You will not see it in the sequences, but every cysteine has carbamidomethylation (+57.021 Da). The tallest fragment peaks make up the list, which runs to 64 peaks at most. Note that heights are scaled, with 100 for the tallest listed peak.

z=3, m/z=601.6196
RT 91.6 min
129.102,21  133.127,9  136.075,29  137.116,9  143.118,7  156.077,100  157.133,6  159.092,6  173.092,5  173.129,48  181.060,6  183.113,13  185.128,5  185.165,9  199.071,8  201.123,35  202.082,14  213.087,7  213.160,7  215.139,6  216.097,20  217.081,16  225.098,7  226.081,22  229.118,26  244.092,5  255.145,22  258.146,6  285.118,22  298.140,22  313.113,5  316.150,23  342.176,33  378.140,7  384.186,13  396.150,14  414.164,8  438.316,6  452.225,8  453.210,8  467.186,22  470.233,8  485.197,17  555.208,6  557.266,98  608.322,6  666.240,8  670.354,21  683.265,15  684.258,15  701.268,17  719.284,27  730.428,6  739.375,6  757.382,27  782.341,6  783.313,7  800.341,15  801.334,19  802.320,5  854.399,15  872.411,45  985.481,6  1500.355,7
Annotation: 156.077 y1; 255.145 y2; 342.176 y3; 470.233 y4; 557.266 y5; 670.354 y6; 757.382 y7; 872.411 y8; 985.481 y9; 244.092 b2; 719.284 b7; 452.225 y4-H2O; 453.210 y4-NH3; 739.375 y7-H2O; 854.399 y8-H2O; 226.081 b2-H2O; 313.113 b3-H2O; 414.164 b4-H2O; 485.197 b5-H2O; 701.268 b7-H2O; 800.341 b8-H2O; 216.097 a2; 173.092 int. TA; 173.129 int. SL-CO; 183.113 int. SL-H2O; 185.165 int. VL-CO; 199.071 int. SE-H2O; 201.123 int. SL; 202.082 int. NS; 213.160 int. VL; 217.081 int. SE; 229.118 int. EV; 298.140 int. SEV-H2O; 316.150 int. SEV
Call: ENSTASEVLDSLSQSVH [firm, 99%]
Elemental formula: C73H119N21O32
Explained intensity: 71%
Bond coverage: 11 of 16
Neutral mass: 1801.837 Da
Residues whose order the peaks leave open: E1-N2, S3-E7

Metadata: Sample organism: Homo sapiens. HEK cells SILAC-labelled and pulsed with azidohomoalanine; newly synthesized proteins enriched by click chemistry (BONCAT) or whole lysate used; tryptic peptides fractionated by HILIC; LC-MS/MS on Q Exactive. Fragmented using HCD.